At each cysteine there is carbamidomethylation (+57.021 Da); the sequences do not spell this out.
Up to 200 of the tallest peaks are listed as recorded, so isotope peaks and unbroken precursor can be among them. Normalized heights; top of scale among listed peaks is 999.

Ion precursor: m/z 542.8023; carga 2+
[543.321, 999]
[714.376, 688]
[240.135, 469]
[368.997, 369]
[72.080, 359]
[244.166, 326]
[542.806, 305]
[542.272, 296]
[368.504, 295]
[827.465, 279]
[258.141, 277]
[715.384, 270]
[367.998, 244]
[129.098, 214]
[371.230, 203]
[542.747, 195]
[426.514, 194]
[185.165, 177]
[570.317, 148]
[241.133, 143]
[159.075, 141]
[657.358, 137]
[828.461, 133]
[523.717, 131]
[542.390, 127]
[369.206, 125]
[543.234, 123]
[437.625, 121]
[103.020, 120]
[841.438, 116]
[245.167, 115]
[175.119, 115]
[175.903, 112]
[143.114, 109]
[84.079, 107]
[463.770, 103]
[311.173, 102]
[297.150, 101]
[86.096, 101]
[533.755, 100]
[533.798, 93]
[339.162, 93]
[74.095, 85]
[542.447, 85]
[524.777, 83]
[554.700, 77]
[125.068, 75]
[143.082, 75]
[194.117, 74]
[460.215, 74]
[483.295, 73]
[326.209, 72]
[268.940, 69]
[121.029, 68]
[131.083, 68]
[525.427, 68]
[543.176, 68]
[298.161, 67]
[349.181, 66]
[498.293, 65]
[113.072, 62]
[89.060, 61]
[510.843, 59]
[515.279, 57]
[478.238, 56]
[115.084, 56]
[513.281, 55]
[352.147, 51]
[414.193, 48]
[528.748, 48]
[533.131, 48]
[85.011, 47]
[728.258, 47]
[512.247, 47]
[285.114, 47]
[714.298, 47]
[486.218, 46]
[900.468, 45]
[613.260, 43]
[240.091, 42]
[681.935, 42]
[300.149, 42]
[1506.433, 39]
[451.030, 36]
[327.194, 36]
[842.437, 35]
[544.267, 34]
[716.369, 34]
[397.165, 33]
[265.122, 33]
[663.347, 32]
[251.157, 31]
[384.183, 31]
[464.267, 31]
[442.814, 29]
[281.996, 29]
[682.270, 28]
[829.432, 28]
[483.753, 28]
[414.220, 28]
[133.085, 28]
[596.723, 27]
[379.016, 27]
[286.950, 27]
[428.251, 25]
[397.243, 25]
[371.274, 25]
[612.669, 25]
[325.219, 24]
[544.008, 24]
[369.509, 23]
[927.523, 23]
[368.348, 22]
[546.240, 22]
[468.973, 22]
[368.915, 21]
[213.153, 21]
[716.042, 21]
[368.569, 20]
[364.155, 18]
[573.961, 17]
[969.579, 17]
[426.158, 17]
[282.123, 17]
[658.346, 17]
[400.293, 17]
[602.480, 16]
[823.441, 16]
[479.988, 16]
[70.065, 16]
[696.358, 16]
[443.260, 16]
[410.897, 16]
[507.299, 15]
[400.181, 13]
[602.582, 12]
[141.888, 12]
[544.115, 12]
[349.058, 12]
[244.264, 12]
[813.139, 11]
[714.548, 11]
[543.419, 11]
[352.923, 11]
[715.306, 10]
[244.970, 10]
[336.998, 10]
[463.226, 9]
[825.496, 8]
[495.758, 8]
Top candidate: GTVIGSSPAAPK
Confidence: 99%
Elemental formula: C47H81N13O16; Cleavages seen: 7 of 11; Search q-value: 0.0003; From protein: Subtilisin-like protease (L484_008170, W9SXT6); Position in protein: 527-538; Precursor neutral mass: 1083.590 Da; Order not shown by the fragments: G1-T2, P8-A10, P11-K12
Identified fragments: y8 at 714.376 | b3-H2O at 240.135 | Imm-V at 72.080 | y2 at 244.166 | precursor²⁺ at 542.806 | y9 at 827.465 | b3 at 258.141 | y8 iso1 at 715.384 | b4 at 371.230 | y6 at 570.317 | b2 at 159.075 | y7 at 657.358 | y9 iso1 at 828.461 | b10 at 841.438 | y2 iso1 at 245.167 | y10²⁺ at 463.770 | Imm-L/I at 86.096 | precursor-H2O²⁺ at 533.798 | y5 at 483.295 | a2 at 131.083 | y8-NH3²⁺ at 349.181 | b6 at 515.279 | b10 iso1 at 842.437 | y10²⁺ iso1 at 464.267 | b5 at 428.251 | b10-H2O at 823.441 | Imm-P at 70.065 | y8-H2O at 696.358

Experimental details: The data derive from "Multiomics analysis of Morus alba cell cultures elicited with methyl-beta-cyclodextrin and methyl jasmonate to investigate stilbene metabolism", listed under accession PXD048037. organism=Morus alba. The sample: material: suspension culture cells; extract: total protein, phenol extraction, tryptic digest; treatment: control (unelicited); time: 72 h. enzyme=trypsin. Fragmentation: CID; instrument: 6550 iFunnel Q-TOF LC/MS.